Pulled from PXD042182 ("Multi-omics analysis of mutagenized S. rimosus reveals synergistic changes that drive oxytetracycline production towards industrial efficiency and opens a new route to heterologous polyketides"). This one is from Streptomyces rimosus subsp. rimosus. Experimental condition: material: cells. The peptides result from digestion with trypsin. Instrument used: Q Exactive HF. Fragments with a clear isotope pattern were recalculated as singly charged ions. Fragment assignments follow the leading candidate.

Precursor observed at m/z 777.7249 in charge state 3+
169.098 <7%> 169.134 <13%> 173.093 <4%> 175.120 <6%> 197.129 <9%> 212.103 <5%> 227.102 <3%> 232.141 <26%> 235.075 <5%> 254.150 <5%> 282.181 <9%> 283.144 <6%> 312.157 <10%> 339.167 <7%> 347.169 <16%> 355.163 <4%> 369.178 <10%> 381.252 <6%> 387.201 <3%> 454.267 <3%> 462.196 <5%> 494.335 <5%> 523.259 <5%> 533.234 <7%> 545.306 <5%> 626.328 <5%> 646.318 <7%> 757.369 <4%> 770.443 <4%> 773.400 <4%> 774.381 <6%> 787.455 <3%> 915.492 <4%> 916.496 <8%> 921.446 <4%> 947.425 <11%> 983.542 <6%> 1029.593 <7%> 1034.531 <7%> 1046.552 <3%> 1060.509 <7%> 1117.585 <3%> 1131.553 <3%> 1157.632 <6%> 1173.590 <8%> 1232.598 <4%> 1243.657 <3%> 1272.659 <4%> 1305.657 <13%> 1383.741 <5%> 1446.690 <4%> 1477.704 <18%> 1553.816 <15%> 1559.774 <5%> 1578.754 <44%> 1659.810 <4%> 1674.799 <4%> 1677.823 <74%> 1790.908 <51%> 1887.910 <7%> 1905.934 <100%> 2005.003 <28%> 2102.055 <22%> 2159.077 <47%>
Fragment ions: 169.134 internal PV-CO, 173.093 b2, 175.120 y1, 197.129 internal PV, 212.103 b3-H2O, 232.141 y2, 254.150 internal GPV, 312.157 internal PVD, 347.169 y3, 369.178 internal GPVD, 462.196 y4, 533.234 y5, 646.318 y6, 774.381 y7, 921.446 y8, 1034.531 y9, 1131.553 y10-H2O, 1305.657 y11, 1477.704 y13, 1578.754 y14, 1659.810 y15-H2O, 1677.823 y15, 1790.908 y16, 1887.910 y17-H2O, 1905.934 y17, 2005.003 y18, 2102.055 y19, 2159.077 y20
Assignment: ATGPVDIVTGDRDLFQLADDGR, 99%
Mods: none; Molecular formula: C99H159N29O36; Calculated mass: 2330.1503 Da; Precursor error: +1.1 ppm; Share of listed intensity explained: 74%; Cleavages seen: 18 of 21; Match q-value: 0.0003; From protein: 5'-3' exonuclease (ypcP, A0ABY3ZAI6); Protein's organism: Streptomyces rimosus; Measured neutral mass: 2330.153 Da; Order not fixed by the main ion series: A1-T2, G10-D11, R12-D13